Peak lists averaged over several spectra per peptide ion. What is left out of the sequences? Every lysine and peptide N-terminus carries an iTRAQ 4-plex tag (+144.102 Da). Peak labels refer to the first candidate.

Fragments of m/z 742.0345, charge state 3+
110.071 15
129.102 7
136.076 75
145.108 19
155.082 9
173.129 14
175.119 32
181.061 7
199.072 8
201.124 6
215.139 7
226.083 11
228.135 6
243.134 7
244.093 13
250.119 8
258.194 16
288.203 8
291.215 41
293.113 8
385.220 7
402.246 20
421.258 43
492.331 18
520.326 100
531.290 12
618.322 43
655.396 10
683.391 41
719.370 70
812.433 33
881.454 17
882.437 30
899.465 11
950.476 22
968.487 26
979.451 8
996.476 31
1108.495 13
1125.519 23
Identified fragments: y1 175.119; y2 288.203; y3 402.246; y4 531.290; y5 618.322; y6 719.370; y7 882.437; y8 996.476; y9 1125.519; b1 258.194; b2 421.258; b3 520.326; b4 683.391; b5 812.433; b6 899.465; y3-NH3 385.220; y8-NH3 979.451; y9-NH3 1108.495; b6-H2O 881.454; b7-H2O 968.487; a3 492.331; a4 655.396; internal SI-CO 173.129; internal SI 201.124; internal IE-CO 215.139; internal EN-H2O 226.083; internal NL 228.135; internal IE 243.134; internal EN 244.093; internal YE 293.113; Imm-Y 136.076; tag ion 145.108
Best match: LYVYESSIENYTSENLR
ID confidence: almost certain, 99%
PTMs: only the fixed ones; Elemental formula: C96[13C]3H150N23[15N]O34; Monoisotopic mass: 2223.0817 Da; Intensity explained: 87%

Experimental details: Sample from Plasmodium falciparum. Method used for fragmentation: HCD.